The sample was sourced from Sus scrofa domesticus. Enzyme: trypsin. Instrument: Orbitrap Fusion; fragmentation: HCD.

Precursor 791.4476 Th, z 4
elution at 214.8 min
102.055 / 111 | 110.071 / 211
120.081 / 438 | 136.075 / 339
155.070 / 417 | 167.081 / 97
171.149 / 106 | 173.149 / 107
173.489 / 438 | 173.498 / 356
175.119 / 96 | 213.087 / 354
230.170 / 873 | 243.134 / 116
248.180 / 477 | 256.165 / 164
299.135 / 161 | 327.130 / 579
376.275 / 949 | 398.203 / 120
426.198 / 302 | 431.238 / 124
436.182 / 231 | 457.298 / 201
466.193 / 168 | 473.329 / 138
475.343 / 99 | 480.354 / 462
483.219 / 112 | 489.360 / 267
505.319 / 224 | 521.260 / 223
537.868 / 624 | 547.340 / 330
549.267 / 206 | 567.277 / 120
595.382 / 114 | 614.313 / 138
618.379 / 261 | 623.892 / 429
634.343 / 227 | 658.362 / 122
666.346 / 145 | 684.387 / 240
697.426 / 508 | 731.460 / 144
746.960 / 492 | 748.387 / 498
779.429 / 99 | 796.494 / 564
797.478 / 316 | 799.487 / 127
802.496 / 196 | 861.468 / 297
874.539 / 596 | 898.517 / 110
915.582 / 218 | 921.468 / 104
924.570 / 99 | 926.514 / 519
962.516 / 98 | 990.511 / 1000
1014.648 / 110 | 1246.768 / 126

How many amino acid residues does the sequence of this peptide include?
It has 23 residues.

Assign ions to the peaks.
102.055 imm. E, 120.081 imm. F, 213.087 PD internal, 230.170 cleaved tag, 243.134 LE internal, 256.165 VGV internal, 327.130 PDN internal, 376.275 y1, 426.198 PDNV internal, 480.354 y4^2+, 483.219 PDNVG internal, 489.360 y2, 521.260 b3, 537.868 y5^2+, 595.382 y6^2+, 623.892 y7^2+, 634.343 b4, 684.387 b5-CH4SO, 697.426 y8^2+, 746.960 y9^2+, 748.387 b5, 796.494 y10^2+, 861.468 b6, 874.539 y12^2+, 926.514 b7-CH4SO, 962.516 a7, 990.511 b7, 1246.768 y7

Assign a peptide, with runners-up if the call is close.
1. (tmt)-GM(ox)SLNLEPDNVGVVVFGN(deam)DK(tmt)LIK(tmt) (confident, 98%)